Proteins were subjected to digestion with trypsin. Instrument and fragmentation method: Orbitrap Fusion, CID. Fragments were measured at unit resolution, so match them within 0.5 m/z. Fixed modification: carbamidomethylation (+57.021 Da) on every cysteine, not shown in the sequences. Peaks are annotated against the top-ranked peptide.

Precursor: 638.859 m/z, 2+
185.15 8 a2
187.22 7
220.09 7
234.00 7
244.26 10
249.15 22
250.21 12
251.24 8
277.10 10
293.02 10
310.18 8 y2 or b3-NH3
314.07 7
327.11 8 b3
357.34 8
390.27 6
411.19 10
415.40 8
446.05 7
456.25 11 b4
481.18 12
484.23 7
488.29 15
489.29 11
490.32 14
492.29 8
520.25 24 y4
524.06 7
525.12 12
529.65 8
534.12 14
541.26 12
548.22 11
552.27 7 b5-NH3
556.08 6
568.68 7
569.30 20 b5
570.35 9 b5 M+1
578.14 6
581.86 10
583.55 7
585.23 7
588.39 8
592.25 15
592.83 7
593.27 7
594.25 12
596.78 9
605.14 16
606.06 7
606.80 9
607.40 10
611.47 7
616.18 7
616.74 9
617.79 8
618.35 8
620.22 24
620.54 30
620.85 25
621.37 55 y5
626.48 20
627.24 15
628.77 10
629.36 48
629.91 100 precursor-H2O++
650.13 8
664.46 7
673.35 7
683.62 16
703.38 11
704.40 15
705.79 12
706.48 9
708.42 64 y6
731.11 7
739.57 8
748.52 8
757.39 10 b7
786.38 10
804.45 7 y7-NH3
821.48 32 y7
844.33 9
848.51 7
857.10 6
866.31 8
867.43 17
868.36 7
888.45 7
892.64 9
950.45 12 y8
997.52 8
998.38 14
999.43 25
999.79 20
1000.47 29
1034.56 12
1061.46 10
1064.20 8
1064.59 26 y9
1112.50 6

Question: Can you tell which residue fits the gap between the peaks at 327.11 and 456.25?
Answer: The step is 129.14; glutamate (E) has residue mass 129.04 and matches it.

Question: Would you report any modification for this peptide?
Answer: The answer is no.

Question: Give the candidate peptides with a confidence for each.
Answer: LVNELSTPIYK
Posterior probability: 0.99